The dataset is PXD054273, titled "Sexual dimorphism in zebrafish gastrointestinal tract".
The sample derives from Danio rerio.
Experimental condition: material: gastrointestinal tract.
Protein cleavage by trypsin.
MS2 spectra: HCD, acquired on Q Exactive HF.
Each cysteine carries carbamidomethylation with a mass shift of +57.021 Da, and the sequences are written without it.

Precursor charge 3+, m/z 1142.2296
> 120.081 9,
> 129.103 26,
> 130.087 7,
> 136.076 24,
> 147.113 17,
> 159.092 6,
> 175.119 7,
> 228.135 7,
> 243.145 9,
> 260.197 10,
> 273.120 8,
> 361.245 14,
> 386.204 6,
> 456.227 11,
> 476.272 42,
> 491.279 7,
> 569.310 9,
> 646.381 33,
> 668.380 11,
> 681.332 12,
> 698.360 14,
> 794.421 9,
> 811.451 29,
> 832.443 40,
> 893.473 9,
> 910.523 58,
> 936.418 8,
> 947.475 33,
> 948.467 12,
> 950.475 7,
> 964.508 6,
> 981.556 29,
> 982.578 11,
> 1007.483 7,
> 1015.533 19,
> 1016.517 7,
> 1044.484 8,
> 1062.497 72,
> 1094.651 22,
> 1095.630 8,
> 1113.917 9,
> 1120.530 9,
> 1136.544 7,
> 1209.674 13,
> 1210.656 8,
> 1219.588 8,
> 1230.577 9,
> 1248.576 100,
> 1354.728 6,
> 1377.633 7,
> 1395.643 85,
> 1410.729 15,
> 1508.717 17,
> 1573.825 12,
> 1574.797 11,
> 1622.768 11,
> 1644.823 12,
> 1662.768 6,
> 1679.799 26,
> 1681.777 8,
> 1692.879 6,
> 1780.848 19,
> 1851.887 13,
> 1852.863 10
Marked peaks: 147.113 -> y1 +K, 260.197 -> y2 +L, 361.245 -> y3 +T, 476.272 -> y4 +D, 646.381 -> y6 +GI, 832.443 -> y8 +GE, 947.475 -> y9 +D, 1062.497 -> y10 +D, 1248.576 -> y11 +W, 1395.643 -> y12 +F, 1508.717 -> y13 +L, 1622.768 -> y14 +N, 1679.799 -> y15 +G, 1780.848 -> y16 +T, 1851.887 -> y17 +A, 243.145 -> b2 +KN, 698.360 -> b6, 811.451 -> b7 +L, 910.523 -> b8 +V, 981.556 -> b9 +A, 491.279 -> b9²⁺, 1094.651 -> b10 +L, 1209.674 -> b11 +D, 1410.729 -> b14 +GSG, 1573.825 -> b15 +Y, 1644.823 -> b16 +A, 1015.533 -> b20²⁺, 129.103 -> y1-H2O, 130.087 -> y1-NH3, 1044.484 -> y10-H2O, 1230.577 -> y11-H2O, 1377.633 -> y12-H2O, 1662.768 -> y15-NH3, 681.332 -> b6-NH3, 794.421 -> b7-NH3, 950.475 -> b19-NH3²⁺, 1136.544 -> p-NH3³⁺, 228.135 -> NL internal, 273.120 -> TGN internal, 386.204 -> TGNL internal, 456.227 -> PMNL internal, 569.310 -> PMNLL internal, 668.380 -> PMNLLV internal, 120.081 -> imm F, 136.076 -> imm Y, 159.092 -> imm W
Peptide: KNPMNLLVALDGSGYATGNLFWDDGEGIDTLK
Chance of being right: 0.99
Formula: C152H234N38O50S
Calculated monoisotopic mass: 3423.6657 Da
Precursor error: +0.4 ppm
Matched intensity: 86%
Backbone bonds with an ion: 23 of 31
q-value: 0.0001
Protein match: Sucrase-isomaltase, intestinal (si, A0AC58HWA7)
Residues: 1688-1719
Observed mass: 3423.667 Da
Order not shown by the fragments: K1-N2, P3-L6, G12-G14, G25-E26, G27-I28